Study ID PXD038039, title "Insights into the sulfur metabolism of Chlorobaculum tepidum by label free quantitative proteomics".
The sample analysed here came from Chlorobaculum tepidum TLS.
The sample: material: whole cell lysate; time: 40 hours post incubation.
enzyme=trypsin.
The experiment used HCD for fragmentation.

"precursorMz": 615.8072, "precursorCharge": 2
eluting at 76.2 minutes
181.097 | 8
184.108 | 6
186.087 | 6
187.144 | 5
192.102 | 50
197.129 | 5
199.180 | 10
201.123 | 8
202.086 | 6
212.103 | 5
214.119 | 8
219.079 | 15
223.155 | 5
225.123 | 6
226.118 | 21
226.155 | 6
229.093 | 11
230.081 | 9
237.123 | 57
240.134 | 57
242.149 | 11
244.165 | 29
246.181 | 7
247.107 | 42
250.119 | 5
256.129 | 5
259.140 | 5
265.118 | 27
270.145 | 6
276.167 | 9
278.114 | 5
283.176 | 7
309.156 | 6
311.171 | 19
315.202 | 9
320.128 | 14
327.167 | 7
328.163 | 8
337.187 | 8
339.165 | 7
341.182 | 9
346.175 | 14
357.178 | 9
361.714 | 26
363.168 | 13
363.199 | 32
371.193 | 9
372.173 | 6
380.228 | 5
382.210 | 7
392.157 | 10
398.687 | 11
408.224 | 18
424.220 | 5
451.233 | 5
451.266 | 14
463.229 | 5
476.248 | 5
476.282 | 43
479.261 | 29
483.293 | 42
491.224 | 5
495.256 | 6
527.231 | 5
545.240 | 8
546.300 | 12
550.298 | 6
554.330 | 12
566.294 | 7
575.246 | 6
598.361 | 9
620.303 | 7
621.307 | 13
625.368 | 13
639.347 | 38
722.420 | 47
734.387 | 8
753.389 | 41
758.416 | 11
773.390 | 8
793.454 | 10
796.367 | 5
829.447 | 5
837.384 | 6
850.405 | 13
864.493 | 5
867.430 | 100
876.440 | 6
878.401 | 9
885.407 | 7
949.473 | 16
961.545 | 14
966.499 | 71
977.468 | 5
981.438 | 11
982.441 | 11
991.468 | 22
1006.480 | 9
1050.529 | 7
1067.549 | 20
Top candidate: YTVNNYISTR [0.99]
PTMs: none
Calculated monoisotopic mass: 1229.6041 Da
Mass error: -3.4 ppm
Share of listed intensity explained: 40%
Bond coverage: 8 of 9
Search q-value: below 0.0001
From protein: Uncharacterized protein (CT0213, Q8KFV7)
Protein positions: 107-116
Organism: Chlorobaculum tepidum
Measured neutral mass: 1229.600 Da
Residues whose order the peaks leave open: T9-R10
Peak assignments:
867.430,y(7)
966.499,y(8)
237.123,a(2)
476.282,y(4)
247.107,b(2)-H2O
753.389,y(6)
639.347,y(5)
363.199,y(3)
265.118,b(2)
1067.549,y(9)
311.171,y(5)-H2O^2+
949.473,y(8)-NH3
346.175,b(3)-H2O
850.405,b(7)-H2O
392.157,int. NNY
276.167,y(2)
328.163,int. VNN
1050.529,y(9)-NH3
575.246,b(5)-NH3
259.140,y(2)-NH3
491.224,int. VNNY